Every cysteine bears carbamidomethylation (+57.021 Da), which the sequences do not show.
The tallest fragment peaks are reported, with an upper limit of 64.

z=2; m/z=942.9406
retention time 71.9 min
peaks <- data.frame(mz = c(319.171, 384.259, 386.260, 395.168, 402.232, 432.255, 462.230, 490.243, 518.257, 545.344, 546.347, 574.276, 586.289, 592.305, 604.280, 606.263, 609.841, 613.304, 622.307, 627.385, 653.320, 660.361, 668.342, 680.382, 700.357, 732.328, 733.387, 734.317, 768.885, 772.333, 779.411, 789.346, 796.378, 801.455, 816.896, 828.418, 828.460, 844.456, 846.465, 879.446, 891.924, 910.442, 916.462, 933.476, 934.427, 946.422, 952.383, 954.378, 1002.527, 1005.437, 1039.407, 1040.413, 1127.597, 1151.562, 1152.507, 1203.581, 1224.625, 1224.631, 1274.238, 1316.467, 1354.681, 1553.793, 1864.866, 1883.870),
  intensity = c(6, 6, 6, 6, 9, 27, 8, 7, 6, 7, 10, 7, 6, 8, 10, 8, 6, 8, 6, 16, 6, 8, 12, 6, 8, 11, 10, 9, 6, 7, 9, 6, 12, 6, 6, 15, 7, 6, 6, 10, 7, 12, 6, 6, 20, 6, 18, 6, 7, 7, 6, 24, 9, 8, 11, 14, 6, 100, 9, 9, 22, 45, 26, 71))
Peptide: FNVTGTILSSSGDDGCVR
Assignment confidence: 90%
Monoisotopic mass: 1883.8683 Da
Precursor mass error: -0.9 ppm
Matched intensity: 13%
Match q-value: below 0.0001
Protein: Nucleoporin seh1 (seh1, Q10099)
Organism: Schizosaccharomyces pombe
Observed mass: 1883.867 Da
Fragment assignments: 606.263 y5, 952.383 y9, 1039.407 y10 +S, 1152.507 y11 +L, 462.230 b4, 733.387 b7 +GTI, 846.465 b8 +L, 828.460 b8-H2O, 916.462 b9-NH3, 1002.527 b10-H2O, 934.427 precursor-NH3^2
Probable second peptide in the scan: LDLM(+15.99)DQGTNAM(+15.99)DILSGR, 2+, precursor 941.44. Ions: 319.171 y3, 432.255 y4, 660.361 y6, 789.346 b7

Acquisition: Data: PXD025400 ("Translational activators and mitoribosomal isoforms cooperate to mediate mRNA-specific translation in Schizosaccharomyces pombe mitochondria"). The sample derives from Schizosaccharomyces pombe 927. Proteins were proteolysed with trypsin. MS/MS acquired on timsTOF Pro.